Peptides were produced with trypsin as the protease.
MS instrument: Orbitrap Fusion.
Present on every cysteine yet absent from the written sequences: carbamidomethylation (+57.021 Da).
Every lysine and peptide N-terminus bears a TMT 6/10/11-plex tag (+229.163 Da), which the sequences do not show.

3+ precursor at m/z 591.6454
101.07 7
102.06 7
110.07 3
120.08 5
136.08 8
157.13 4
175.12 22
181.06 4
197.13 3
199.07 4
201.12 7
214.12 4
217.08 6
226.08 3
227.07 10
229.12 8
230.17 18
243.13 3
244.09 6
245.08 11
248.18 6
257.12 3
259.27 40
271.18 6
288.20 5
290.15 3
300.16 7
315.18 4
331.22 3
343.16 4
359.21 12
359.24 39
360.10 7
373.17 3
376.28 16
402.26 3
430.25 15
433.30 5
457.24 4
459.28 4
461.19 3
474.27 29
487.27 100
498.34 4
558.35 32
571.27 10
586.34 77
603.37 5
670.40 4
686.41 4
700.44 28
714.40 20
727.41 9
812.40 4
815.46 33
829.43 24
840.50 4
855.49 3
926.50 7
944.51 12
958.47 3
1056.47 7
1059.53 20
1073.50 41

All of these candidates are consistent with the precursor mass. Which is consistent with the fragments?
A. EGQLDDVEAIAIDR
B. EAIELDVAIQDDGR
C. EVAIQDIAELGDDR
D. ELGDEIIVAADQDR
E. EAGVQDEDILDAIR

EAGVQDEDILDAIR, candidate E. Compare the matched b and y ions: 4 for A, 3 for B, 3 for C, 3 for D and 16 for E.

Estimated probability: 99%
Marked peaks: 101.07 = immonium Q, 102.06 = immonium E, 175.12 = y1, 201.12 = internal DI-CO, 217.08 = internal DE-CO, 227.07 = internal DE-H2O, 229.12 = internal DI, 230.17 = intact tag, 244.09 = internal QD, 245.08 = internal DE, 271.18 = y2-NH3, 288.20 = y2, 300.16 = internal LDA, 331.22 = a1, 343.16 = internal VQD, 359.21 = b1, 359.24 = y3, 360.10 = internal DED, 402.26 = a2, 430.25 = b2, 457.24 = y4-NH3, 459.28 = a3, 474.27 = y4, 487.27 = b3, 558.35 = a4, 586.34 = b4, 686.41 = a5, 700.44 = y6, 714.40 = b5, 812.40 = b6-NH3, 815.46 = y7, 829.43 = b6, 926.50 = y8-H2O, 944.51 = y8, 958.47 = b7, 1056.47 = b8-NH3, 1059.53 = y9, 1073.50 = b8